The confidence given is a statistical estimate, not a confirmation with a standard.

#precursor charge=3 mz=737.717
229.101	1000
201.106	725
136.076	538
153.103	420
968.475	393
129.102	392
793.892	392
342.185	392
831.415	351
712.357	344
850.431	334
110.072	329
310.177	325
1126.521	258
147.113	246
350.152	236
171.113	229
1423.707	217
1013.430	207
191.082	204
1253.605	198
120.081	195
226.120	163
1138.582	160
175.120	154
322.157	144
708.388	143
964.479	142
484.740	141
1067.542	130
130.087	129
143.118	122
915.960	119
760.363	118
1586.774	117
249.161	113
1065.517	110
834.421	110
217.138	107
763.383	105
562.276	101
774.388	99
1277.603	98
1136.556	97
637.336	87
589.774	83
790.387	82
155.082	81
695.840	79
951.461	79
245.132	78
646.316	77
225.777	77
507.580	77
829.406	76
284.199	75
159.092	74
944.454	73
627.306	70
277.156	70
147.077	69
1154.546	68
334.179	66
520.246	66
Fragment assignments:
| m/z | ion |
|---|---|
| 110.072 | imm. H |
| 129.102 | y1-H2O |
| 130.087 | y1-NH3 |
| 136.076 | imm. Y |
| 143.118 | a2 |
| 147.077 | y2-NH3++ |
| 147.113 | y1 |
| 153.103 | b2-H2O |
| 171.113 | b2 |
| 201.106 | internal PM-CO |
| 217.138 | internal MI-CO |
| 229.101 | internal PM |
| 245.132 | internal MI |
| 249.161 | internal IY-CO |
| 277.156 | internal IY |
| 284.199 | b3 |
| 310.177 | y2 |
| 334.179 | internal IYG |
| 342.185 | internal IPM |
| 484.740 | y8++ |
| 627.306 | y11++ |
| 637.336 | y5 |
| 712.357 | y13++ |
| 774.388 | y6 |
| 793.892 | y14++ |
| 831.415 | y7 |
| 850.431 | y15++ |
| 915.960 | y16++ |
| 964.479 | y17++ |
| 968.475 | y8 |
| 1067.542 | y9 |
| 1138.582 | y10 |
| 1253.605 | y11 |
| 1423.707 | y13 |
| 1586.774 | y14 |
Peptide matches:
- LGIPMIYGIDAVHGHNNVYK | secure, 99%
Chemical formula: C101H155N27O27S | Monoisotopic mass: 2210.1306 Da | Cleavages seen: 15 of 19 | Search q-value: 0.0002 | Residues the ladder does not order: L1-G2, G8-I9, N16-V18

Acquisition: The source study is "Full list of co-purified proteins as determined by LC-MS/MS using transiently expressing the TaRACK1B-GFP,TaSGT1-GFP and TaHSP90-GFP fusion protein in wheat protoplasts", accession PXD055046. organism=Triticum aestivum. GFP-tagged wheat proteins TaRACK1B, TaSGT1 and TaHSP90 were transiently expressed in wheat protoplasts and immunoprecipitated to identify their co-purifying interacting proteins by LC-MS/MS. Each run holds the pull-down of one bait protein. Sample details: material: protoplasts; genotype: transient expression of TaSGT1-GFP; treatment: bait TaSGT1-GFP; time: 16 h after transfection; extract: immunoprecipitation eluate. Protein digestion was performed with trypsin. Fragmentation method: HCD.